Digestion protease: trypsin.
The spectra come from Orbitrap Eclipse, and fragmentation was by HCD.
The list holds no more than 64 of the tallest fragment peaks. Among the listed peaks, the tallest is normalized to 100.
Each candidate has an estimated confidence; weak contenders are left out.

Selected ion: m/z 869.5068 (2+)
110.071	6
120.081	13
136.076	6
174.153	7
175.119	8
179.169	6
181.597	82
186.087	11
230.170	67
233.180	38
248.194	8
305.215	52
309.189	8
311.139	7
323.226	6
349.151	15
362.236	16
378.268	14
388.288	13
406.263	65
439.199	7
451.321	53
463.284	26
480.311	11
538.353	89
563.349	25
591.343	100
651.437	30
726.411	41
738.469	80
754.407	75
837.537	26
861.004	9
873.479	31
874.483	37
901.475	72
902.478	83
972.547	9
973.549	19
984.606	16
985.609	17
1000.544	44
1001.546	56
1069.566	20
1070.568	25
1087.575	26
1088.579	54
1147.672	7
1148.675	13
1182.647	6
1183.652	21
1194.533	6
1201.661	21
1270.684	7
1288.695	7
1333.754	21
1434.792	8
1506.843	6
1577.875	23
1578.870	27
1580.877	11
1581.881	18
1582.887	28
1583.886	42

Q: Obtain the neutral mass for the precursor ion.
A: Multiplying (m/z − 1.00728) by 2 gives a neutral mass of 1736.999 Da.

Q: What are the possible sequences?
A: [+304.2071]-TGQYFVSISK[+304.2071]
Posterior probability: 99%
Other candidates: none in contention

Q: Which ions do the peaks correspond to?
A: 120.081 = imm F | 136.076 = imm Y | 186.087 = int. GQ | 305.215 = intact tag | 311.139 = int. YF | 349.151 = int. GQY | 378.268 = a1+ | 406.263 = b1+ | 439.199 = int. QYF | 451.321 = y1+ | 463.284 = b2+ | 538.353 = y2+ | 563.349 = a3+ | 591.343 = b3+ | 651.437 = y3+ | 726.411 = a4+ | 738.469 = y4+ | 754.407 = b4+ | 837.537 = y5+ | 873.479 = a5+ | 901.475 = b5+ | 972.547 = a6+ | 984.606 = y6+ | 985.609 = y6+ isotope | 1000.544 = b6+ | 1001.546 = b6+ isotope | 1069.566 = b7-H2O+ | 1070.568 = b7-H2O+ isotope | 1087.575 = b7+ | 1147.672 = y7+ | 1182.647 = b8-H2O+

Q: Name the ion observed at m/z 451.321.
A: The peak at m/z 451.321 is y1+: the last residue (K), charge 1+.

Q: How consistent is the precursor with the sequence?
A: The deviation from the calculated m/z of 869.5052 is +1.9 ppm.

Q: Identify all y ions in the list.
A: y1, y2, y3, y4, y5, y6 and y7.

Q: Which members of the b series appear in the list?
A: b1, b2, b3, b4, b5, b6 and b7.